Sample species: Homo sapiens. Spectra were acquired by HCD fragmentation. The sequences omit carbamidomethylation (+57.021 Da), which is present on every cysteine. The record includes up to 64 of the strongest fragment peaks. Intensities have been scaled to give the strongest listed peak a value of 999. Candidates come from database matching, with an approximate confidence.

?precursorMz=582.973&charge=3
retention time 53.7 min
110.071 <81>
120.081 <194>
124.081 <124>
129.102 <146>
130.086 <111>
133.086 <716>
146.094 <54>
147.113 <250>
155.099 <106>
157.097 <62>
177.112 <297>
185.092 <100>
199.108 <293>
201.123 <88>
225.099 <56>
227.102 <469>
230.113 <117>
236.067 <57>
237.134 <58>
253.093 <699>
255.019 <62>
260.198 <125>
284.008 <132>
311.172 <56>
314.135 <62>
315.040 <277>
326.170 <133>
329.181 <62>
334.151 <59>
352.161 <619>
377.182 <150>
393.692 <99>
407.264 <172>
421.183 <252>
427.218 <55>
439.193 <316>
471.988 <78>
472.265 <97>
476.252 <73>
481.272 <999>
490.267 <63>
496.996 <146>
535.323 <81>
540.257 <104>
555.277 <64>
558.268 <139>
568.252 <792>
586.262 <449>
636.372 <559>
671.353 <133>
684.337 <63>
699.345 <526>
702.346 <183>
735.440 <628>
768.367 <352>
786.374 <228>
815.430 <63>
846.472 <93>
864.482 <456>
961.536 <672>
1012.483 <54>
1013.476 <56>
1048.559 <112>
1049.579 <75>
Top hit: DHVSFISPEVTQFIK
Confidence in the match: 99%
Competing matches: nothing close
PTMs: none
Chemical formula: C81H123N19O24
Monoisotopic mass: 1745.8988 Da
Share of listed intensity explained: 83%
Backbone bonds with an ion: 13 of 14
Protein: Sentrin-specific protease 8 (SENP8, Q96LD8)
Position in protein: 49-63
Neutral mass: 1745.897 Da
Matched peaks:
110.071 <81> immonium H
120.081 <194> immonium F
124.081 <124> none
129.102 <146> y1-H2O
130.086 <111> y1-NH3
133.086 <716> none
146.094 <54> none
147.113 <250> y1
155.099 <106> none
157.097 <62> internal SP-CO
177.112 <297> none
185.092 <100> internal SP
199.108 <293> internal PE-CO
201.123 <88> internal IS
225.099 <56> a2
227.102 <469> internal PE
230.113 <117> internal TQ
236.067 <57> none
237.134 <58> internal HV
253.093 <699> b2
255.019 <62> none
260.198 <125> y2
284.008 <132> none
311.172 <56> internal VTQ-H2O
314.135 <62> internal SPE
315.040 <277> none
326.170 <133> internal PEV
329.181 <62> internal VTQ
334.151 <59> b3-H2O
352.161 <619> b3
377.182 <150> internal TQF
393.692 <99> b7^2+
407.264 <172> y3
421.183 <252> b4-H2O
427.218 <55> internal ISPE
439.193 <316> b4
471.988 <78> none
472.265 <97> y8-H2O^2+
476.252 <73> internal VTQF
481.272 <999> y8^2+
490.267 <63> internal TQFI
496.996 <146> none
535.323 <81> y4
540.257 <104> none
555.277 <64> internal PEVTQ
558.268 <139> a5
568.252 <792> b5-H2O
586.262 <449> b5
636.372 <559> y5
671.353 <133> a6
684.337 <63> none
699.345 <526> b6
702.346 <183> internal PEVTQF
735.440 <628> y6
768.367 <352> b7-H2O
786.374 <228> b7
815.430 <63> none
846.472 <93> y7-H2O
864.482 <456> y7
961.536 <672> y8
1012.483 <54> b9
1013.476 <56> none
1048.559 <112> y9
1049.579 <75> none